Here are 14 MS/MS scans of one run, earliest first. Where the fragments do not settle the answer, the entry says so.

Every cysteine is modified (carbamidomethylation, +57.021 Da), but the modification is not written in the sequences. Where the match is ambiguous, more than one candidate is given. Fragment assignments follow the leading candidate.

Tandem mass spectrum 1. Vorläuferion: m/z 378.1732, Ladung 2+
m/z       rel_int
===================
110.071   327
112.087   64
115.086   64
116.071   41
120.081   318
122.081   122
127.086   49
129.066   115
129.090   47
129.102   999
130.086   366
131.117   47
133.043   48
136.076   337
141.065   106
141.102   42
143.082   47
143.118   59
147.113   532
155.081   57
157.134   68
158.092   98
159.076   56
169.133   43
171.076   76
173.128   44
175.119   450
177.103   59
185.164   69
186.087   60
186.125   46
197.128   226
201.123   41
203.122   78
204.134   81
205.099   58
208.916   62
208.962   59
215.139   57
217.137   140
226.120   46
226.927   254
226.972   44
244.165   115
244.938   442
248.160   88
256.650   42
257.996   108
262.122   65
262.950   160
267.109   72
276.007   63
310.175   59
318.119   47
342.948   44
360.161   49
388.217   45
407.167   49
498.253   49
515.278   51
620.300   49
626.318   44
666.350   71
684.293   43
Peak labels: 120.081 = imm F, 129.066 = b2, 129.102 = y1-H2O, 130.086 = y1-NH3, 147.113 = y1, 186.125 = y2-H2O, 204.134 = y2, 620.300 = y6-CH4SO, 684.293 = y6
Assignment: AGFM(+15.99)EGK 0.55 / another sequence or form 0.45

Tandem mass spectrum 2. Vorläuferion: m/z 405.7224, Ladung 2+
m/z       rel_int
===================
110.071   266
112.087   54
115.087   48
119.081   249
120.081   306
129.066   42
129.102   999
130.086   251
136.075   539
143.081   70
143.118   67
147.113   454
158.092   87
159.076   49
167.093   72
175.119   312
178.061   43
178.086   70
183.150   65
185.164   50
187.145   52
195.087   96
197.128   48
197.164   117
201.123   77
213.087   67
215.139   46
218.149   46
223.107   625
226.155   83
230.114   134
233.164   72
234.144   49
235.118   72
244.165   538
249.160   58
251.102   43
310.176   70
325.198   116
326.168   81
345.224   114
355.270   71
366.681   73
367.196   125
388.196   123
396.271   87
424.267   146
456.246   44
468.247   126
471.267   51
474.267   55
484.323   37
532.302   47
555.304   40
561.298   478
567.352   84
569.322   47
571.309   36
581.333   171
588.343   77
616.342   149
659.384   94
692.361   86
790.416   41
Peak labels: 129.102 = y1-H2O, 130.086 = y1-NH3, 136.075 = imm Y, 147.113 = y1, 213.087 = b2-NH3, 230.114 = b2, 310.176 = y2, 326.168 = b3-NH3, 367.196 = y3, 468.247 = y4, 581.333 = y5, 692.361 = y6-NH3
Assignment: TQLTGYK 0.90

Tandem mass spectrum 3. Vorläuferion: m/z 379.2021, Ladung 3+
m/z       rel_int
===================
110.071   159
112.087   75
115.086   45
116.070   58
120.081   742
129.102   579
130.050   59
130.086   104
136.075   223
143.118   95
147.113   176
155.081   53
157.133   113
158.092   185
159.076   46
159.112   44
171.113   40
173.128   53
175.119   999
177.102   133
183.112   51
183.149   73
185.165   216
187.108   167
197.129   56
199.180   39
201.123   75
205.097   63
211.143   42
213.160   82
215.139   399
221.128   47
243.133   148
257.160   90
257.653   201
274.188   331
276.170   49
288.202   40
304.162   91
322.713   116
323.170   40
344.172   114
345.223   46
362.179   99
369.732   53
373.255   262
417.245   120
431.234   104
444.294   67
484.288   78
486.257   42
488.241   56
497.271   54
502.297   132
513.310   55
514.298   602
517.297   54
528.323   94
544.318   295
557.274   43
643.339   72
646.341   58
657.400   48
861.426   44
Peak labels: none made
Assignment: no confident match

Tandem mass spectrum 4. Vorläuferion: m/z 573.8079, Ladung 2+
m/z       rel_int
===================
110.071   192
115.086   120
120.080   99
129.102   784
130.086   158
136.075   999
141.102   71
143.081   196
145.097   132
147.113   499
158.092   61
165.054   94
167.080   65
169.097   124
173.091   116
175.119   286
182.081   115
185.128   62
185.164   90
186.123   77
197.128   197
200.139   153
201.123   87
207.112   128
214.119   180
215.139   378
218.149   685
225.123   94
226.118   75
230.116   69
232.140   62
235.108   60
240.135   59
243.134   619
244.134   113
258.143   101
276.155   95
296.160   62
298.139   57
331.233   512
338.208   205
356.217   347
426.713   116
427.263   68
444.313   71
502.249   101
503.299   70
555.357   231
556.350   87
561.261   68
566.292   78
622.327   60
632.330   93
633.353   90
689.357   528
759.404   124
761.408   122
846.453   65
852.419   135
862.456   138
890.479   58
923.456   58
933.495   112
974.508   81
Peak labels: 115.086 = a2, 143.081 = b2, 158.092 = y1-NH3, 175.119 = y1, 186.123 = a3, 214.119 = b3, 761.408 = y7, 862.456 = y8, 933.495 = y9
Assignment: AAAATSSDIALR 0.75 / RGKITDAEEK 0.05 / another sequence or form 0.20

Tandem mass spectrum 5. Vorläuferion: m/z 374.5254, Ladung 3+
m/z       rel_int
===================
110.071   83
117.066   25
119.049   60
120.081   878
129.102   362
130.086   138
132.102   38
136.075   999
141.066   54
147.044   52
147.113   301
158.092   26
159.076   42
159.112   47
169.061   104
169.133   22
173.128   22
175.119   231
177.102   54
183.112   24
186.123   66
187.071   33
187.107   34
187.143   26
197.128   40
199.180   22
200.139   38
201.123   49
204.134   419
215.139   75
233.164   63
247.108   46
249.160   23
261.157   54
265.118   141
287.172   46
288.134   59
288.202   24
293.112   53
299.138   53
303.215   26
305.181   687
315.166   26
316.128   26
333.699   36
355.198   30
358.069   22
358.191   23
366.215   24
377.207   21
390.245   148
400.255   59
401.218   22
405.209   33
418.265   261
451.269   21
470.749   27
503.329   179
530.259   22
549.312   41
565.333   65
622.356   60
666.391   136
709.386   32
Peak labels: 136.075 = imm Y, 158.092 = y1-NH3, 175.119 = y1, 265.118 = a2, 293.112 = b2, 303.215 = y2, 333.699 = y5 2+, 390.245 = y3, 470.749 = y7-H2O 2+, 503.329 = y4, 666.391 = y5
Assignment: YEYYLSKR 0.95

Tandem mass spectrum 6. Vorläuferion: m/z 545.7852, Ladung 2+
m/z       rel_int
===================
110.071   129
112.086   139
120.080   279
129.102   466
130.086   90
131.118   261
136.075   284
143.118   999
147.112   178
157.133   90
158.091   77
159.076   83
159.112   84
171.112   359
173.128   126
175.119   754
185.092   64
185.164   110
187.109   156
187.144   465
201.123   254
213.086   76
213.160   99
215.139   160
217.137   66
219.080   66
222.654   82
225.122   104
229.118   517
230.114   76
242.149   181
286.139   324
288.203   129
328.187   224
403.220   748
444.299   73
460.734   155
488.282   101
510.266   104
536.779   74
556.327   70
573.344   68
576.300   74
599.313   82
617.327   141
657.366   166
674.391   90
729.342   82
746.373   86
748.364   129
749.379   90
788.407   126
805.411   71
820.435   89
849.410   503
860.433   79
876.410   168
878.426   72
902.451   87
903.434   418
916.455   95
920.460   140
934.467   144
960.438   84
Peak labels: 112.086 = imm R-NH3, 158.091 = y1-NH3, 175.119 = y1, 225.122 = b2-NH3, 242.149 = b2, 288.203 = y2, 488.282 = y4, 536.779 = prec-H2O 2+, 599.313 = y5-H2O, 617.327 = y5, 748.364 = y6, 849.410 = y7, 960.438 = y8-NH3
Assignment: LQTMEAELR 0.90

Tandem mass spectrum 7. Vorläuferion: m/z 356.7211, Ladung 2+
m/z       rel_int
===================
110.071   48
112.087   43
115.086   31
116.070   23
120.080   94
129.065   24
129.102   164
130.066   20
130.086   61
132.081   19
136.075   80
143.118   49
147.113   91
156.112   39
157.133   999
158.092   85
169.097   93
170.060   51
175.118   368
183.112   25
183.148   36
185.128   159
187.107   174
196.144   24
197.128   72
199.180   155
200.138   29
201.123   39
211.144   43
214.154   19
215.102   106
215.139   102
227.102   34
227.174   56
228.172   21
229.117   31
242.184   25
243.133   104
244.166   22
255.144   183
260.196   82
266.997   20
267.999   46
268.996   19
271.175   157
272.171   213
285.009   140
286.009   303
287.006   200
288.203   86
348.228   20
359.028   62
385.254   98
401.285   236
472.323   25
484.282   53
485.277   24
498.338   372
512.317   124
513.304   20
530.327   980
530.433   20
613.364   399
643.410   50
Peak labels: none made
Assignment: no reliable match

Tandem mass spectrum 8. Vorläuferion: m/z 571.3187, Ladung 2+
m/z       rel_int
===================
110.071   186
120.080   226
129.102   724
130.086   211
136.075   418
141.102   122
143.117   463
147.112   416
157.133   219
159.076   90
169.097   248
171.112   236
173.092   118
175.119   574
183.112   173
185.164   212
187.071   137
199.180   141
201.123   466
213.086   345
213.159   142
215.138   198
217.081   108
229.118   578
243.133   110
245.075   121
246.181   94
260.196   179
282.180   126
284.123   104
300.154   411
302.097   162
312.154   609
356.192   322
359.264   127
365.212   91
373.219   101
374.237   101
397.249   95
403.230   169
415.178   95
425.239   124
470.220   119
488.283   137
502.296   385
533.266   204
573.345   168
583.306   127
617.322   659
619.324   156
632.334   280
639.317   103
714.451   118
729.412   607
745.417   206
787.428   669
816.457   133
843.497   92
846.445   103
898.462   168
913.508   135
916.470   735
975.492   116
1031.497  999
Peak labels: 175.119 = y1, 201.123 = a2, 229.118 = b2, 533.266 = y5, 632.334 = y6, 745.417 = y7, 816.457 = y8, 913.508 = y9
Assignment: IDPALVSAEAR 0.90

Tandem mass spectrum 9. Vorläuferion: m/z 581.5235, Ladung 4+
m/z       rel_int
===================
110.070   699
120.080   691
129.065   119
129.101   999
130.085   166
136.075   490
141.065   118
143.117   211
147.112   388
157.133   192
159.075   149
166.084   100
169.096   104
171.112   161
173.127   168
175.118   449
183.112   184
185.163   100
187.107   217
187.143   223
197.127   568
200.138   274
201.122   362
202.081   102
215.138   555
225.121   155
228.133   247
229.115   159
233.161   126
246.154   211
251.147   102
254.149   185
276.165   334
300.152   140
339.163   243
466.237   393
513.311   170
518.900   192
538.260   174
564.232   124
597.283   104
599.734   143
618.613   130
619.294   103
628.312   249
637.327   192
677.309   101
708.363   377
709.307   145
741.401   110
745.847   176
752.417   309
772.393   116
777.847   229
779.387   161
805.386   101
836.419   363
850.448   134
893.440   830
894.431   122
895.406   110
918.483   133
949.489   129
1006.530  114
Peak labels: none made
Assignment: unassigned

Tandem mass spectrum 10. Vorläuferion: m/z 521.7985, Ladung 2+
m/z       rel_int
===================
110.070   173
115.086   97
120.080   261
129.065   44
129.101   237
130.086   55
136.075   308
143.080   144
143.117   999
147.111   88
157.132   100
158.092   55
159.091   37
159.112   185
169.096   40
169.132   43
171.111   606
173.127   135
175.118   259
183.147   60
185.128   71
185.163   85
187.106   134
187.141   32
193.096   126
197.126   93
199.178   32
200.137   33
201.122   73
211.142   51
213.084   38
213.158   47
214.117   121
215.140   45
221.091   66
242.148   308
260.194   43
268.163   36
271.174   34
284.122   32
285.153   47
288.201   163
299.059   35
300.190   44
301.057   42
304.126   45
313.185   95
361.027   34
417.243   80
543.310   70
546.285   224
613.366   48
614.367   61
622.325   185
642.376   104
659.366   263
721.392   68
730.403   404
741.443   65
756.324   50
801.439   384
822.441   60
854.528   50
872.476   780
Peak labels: 115.086 = AA-CO internal, 143.080 = AA internal, 143.117 = a2, 157.132 = AI-CO internal, 158.092 = y1-NH3, 171.111 = b2, 175.118 = y1, 185.128 = AI internal, 214.117 = AAA internal, 242.148 = b3, 271.174 = y2-NH3, 288.201 = y2, 313.185 = b4, 417.243 = y3, 546.285 = y4, 659.366 = y5, 730.403 = y6, 801.439 = y7, 872.476 = y8
Assignment: AVAAAIEELR 0.99

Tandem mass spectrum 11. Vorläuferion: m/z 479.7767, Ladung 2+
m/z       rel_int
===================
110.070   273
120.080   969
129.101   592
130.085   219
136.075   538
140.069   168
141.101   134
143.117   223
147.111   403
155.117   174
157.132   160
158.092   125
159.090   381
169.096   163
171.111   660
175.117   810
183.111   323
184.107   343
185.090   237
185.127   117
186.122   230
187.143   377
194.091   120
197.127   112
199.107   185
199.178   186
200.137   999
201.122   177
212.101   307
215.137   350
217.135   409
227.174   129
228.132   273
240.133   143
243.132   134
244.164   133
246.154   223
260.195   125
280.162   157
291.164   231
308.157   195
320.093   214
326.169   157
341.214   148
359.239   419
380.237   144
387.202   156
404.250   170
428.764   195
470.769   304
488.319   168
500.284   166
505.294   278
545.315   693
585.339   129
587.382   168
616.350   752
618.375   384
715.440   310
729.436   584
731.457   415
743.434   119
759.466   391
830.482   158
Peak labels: 158.092 = y1-NH3, 159.090 = imm W, 175.117 = y1, 212.101 = b2-H2O, 246.154 = y2, 326.169 = b3-NH3, 359.239 = y3, 470.769 = prec-H2O 2+, 545.315 = y4, 616.350 = y5, 729.436 = y6, 830.482 = y7
Assignment: QTLAWLAR 0.99

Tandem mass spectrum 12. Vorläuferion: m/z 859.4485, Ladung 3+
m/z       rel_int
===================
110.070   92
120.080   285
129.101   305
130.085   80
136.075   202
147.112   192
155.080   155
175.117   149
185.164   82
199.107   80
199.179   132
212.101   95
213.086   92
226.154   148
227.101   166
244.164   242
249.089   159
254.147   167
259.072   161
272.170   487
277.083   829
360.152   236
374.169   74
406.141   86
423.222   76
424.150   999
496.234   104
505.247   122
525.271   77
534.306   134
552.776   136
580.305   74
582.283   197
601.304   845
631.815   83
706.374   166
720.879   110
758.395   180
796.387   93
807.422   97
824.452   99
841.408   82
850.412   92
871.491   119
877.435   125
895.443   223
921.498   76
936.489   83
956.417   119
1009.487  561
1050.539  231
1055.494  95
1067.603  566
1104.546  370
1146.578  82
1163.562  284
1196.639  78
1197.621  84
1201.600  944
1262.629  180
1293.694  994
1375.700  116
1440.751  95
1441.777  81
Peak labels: none made
Assignment: no reliable match

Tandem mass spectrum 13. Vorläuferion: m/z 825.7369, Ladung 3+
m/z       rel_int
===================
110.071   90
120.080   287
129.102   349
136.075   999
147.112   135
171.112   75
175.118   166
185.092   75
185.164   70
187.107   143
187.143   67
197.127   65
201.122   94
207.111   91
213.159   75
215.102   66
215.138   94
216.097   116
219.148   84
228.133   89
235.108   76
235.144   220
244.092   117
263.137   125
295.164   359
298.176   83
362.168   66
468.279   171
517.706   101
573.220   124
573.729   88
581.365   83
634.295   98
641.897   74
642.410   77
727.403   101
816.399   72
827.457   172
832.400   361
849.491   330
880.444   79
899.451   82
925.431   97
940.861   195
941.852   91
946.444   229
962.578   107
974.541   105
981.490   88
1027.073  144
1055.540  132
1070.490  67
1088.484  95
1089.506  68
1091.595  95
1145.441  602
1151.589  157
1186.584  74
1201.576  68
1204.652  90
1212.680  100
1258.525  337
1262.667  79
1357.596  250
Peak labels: 120.080 = imm F, 129.102 = y1-H2O, 136.075 = imm Y, 147.112 = y1, 201.122 = y2-NH3, 634.295 = y6, 832.400 = y8, 925.431 = b7, 946.444 = y9, 1070.490 = b8-H2O, 1088.484 = b8, 1201.576 = b9
Assignment: EFIKDEYYLNTLNPTGTEEAK 0.90

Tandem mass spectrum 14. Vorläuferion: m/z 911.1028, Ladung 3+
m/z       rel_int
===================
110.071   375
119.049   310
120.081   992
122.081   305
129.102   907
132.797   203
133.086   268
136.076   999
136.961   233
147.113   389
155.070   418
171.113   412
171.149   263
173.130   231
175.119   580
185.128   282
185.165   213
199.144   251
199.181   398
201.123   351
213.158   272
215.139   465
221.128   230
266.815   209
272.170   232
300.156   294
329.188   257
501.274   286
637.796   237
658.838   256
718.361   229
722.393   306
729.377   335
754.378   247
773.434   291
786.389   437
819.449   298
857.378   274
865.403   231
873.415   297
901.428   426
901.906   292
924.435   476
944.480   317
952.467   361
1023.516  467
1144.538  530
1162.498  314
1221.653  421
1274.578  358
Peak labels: none made
Assignment: none found

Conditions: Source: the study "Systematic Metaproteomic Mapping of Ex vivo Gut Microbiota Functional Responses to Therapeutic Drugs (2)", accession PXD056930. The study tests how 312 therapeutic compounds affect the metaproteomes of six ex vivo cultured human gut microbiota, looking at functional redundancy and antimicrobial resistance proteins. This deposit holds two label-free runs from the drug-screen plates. The sample was digested using trypsin. Instrument and fragmentation method: Orbitrap Exploris 480, HCD.